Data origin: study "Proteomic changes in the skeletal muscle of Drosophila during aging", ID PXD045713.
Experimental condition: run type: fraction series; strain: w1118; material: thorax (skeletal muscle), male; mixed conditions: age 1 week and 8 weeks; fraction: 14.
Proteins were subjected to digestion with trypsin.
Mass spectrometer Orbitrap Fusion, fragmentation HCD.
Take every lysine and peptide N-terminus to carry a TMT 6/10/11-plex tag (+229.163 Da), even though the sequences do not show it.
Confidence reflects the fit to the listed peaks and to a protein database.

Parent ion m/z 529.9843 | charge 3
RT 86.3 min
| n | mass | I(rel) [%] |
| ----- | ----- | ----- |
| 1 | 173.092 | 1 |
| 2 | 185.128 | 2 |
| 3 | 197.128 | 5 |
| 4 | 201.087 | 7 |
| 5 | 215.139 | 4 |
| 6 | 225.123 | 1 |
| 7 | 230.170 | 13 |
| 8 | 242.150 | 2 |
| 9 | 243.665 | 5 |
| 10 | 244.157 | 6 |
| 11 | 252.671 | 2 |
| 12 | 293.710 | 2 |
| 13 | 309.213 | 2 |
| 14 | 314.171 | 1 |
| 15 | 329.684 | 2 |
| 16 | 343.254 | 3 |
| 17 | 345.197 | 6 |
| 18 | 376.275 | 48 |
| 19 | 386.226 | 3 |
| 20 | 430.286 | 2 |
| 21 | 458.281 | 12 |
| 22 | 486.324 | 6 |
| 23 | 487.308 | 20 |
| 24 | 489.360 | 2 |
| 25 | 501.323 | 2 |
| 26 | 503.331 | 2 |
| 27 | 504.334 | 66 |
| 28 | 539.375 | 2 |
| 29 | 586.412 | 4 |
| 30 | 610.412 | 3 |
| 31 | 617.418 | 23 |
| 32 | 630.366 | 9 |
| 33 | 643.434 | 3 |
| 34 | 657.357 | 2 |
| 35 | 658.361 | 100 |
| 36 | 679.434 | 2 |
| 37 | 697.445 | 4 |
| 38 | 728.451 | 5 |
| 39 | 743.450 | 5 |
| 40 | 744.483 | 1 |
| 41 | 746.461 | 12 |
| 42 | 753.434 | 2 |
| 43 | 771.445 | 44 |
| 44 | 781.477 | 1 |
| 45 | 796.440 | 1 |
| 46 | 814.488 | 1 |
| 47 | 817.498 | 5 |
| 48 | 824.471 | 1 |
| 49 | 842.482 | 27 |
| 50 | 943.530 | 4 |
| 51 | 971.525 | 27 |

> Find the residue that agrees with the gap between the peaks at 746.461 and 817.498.
Here the gap is 71.037, a match for alanine (A) with its residue mass of 71.037.

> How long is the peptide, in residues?
It has 10 residues.

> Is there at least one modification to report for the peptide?
No reportable modification.

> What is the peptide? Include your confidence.
DLAELAEIQK
Confidence: 99%

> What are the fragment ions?
173.092  int AE-CO
185.128  int LA
201.087  int AE
230.170  intact tag
242.150  int IQ
244.157  y2-NH3²⁺
252.671  y2²⁺
309.213  y3²⁺
314.171  int LAE
345.197  b1
376.275  y1
430.286  a2
458.281  b2
486.324  y2-H2O
487.308  y2-NH3
501.323  a3
504.334  y2
617.418  y3
630.366  a4
658.361  b4
728.451  y4-H2O
743.450  a5
746.461  y4
753.434  b5-H2O
771.445  b5
814.488  a6
817.498  y5
824.471  b6-H2O
842.482  b6
943.530  a7
971.525  b7

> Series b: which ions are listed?
b1, b2, b4, b5, b6 and b7.

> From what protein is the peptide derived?
Zinc finger CCCH domain-containing protein 14 (Q500Y6), residues 205 to 214; number of other genes with the same peptide: 1.